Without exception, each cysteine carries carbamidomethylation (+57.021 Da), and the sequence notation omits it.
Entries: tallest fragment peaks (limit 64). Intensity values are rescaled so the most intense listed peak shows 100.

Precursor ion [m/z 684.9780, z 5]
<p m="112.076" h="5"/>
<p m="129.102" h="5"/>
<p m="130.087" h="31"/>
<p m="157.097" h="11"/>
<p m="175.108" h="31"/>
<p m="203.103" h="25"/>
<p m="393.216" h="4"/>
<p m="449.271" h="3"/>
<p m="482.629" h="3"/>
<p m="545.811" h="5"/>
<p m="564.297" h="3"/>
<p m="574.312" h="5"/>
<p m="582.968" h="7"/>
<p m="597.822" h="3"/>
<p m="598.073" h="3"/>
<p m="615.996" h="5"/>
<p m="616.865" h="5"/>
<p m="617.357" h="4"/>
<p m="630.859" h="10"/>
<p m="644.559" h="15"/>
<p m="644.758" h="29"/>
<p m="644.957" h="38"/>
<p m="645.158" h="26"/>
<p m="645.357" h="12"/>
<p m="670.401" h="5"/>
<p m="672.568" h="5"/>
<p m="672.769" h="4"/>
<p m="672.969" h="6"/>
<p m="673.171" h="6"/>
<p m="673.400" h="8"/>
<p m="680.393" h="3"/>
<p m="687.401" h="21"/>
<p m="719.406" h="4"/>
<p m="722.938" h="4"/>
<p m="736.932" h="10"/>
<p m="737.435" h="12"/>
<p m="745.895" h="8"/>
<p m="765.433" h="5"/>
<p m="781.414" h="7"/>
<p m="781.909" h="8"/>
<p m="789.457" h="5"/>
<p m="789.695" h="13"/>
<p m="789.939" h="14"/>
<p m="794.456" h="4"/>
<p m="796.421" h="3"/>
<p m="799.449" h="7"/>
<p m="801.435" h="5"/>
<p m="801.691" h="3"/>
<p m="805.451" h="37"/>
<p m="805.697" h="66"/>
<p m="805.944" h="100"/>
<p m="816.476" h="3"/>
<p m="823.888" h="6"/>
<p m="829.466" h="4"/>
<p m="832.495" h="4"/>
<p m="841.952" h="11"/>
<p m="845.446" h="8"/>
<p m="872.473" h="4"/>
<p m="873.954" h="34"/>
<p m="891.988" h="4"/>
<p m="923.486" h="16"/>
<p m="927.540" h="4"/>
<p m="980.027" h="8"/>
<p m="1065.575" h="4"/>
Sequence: TTPGFRLVEKYGLLVGGAASHRYDLGGLVM(ox)VK
ID confidence: 90%
Monoisotopic mass: 3419.8388 Da
Bonds covered: 10 of 31
Protein match: Nicotinate-nucleotide pyrophosphorylase [carboxylating] (QPRT, Q15274)
Protein positions: 140-171
Taxon: Homo sapiens
Neutral mass: 3419.854 Da
Residues the ladder does not order: P3-L13, G17-A18, S20-D24, G26-V29, M30-K32
Ions assigned: y3 +M(ox)VK (393.216), y7 (719.406), y8 +L (832.495), y13²⁺ (745.895), y14²⁺ +A (781.414), y16²⁺ +GA (845.446), y17²⁺ +G (873.954), y17³⁺ (582.968), y18²⁺ +V (923.486), y18³⁺ (615.996), y19²⁺ +L (980.027), y30⁵⁺ (644.559), b2 +TT (203.103), y1-H2O (129.102), y1-NH3 (130.087), y6-NH3 (645.357), y17-CH4SO²⁺ (841.952), b15-NH3²⁺ (829.466), a2 (175.108), internal-PGFRLV (670.401), y30⁵⁺ isotope (644.758), y30⁵⁺ 2nd isotope (644.957), y30⁵⁺ 3rd isotope (645.158), y14²⁺ isotope (781.909)

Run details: Taxon: Homo sapiens. Proteolysis was carried out with trypsin. The data were collected using HCD fragmentation.